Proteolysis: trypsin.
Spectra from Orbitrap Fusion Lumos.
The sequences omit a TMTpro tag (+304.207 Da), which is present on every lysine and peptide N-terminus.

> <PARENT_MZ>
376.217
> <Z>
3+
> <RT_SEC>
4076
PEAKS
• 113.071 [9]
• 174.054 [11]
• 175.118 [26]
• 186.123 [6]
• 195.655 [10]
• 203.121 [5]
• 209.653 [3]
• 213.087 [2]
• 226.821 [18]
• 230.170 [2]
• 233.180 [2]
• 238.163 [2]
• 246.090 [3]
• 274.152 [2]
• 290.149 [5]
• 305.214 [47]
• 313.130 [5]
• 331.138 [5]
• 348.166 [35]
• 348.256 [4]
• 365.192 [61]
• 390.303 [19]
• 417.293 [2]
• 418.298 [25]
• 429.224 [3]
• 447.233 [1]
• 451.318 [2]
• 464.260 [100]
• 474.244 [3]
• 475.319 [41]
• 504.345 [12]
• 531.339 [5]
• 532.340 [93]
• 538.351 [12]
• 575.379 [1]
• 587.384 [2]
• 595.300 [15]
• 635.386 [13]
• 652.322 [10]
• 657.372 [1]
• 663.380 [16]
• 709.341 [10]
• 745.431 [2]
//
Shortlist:
1) LGGMVW(kyn)R (strong)
Formula: C44[13C]7H84N12[15N]2O12S
Cleavages seen: 6 of 6
Precursor neutral mass: 1125.629 Da
Peaks accounted for: 175.118: y1 | 246.090: internal GGM | 290.149: internal VW(kyn) | 305.214: intact tag | 348.166: y2-NH3 | 365.192: y2 | 390.303: a1 | 418.298: b1 | 447.233: y3-NH3 | 464.260: y3 | 475.319: b2 | 504.345: a3 | 532.340: b3 | 595.300: y4 | 635.386: a4 | 652.322: y5 | 663.380: b4 | 709.341: y6